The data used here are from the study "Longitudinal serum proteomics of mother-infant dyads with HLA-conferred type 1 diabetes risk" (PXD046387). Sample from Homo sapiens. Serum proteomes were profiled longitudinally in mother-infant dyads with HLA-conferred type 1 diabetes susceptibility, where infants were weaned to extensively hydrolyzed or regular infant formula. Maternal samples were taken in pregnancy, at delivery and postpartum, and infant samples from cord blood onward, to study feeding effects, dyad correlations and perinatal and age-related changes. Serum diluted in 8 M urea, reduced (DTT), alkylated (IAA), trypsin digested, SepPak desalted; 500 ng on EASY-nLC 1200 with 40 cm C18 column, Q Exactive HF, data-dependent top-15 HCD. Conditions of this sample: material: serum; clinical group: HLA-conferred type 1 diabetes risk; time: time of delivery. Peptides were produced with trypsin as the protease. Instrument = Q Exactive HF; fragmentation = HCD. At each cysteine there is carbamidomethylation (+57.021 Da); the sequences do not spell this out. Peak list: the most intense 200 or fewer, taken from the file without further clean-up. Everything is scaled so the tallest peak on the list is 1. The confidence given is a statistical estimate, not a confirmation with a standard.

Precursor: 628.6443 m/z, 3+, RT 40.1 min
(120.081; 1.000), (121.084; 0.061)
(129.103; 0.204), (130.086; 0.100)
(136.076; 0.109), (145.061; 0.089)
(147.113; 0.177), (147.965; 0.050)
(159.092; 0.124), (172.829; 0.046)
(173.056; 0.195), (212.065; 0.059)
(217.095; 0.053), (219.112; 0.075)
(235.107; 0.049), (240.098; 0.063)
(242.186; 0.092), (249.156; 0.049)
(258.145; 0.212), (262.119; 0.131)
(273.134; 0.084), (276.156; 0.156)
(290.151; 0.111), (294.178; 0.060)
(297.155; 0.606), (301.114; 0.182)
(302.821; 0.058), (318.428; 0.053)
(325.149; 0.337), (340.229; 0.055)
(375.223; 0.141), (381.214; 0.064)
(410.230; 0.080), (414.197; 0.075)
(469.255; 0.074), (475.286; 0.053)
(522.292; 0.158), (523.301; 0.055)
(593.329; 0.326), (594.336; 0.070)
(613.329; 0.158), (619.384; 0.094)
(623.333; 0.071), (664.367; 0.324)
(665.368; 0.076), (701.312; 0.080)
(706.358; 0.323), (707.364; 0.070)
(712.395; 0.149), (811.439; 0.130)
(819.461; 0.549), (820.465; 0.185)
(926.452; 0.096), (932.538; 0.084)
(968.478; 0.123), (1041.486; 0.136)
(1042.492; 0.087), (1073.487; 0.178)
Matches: {"(carb)-EQLKAVMDDFAAFVEK": "90%"}
Calculated mass: 1882.9135 Da
Explained intensity: 55%
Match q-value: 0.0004
Source protein: Albumin (ALB, P02768)
Position in protein: 566-581
Species: Homo sapiens
Neutral mass: 1882.911 Da
Residues whose order the peaks leave open: K4-A5
Ions assigned: 120.081 = immonium F; 121.084 = immonium F isotope; 129.103 = y1-H2O; 130.086 = y1-NH3; 145.061 = a1; 147.113 = y1; 173.056 = b1; 219.112 = internal-FA; 242.186 = internal-LK; 258.145 = y2-H2O; 276.156 = y2; 290.151 = internal-FAA; 301.114 = b2; 375.223 = y3; 414.197 = b3; 522.292 = y4; 523.301 = y4 isotope; 593.329 = y5; 594.336 = y5 isotope; 613.329 = b5; 664.367 = y6; 665.368 = y6 isotope; 712.395 = b6; 811.439 = y7; 1041.486 = y9; 1042.492 = y9 isotope; 1073.487 = b9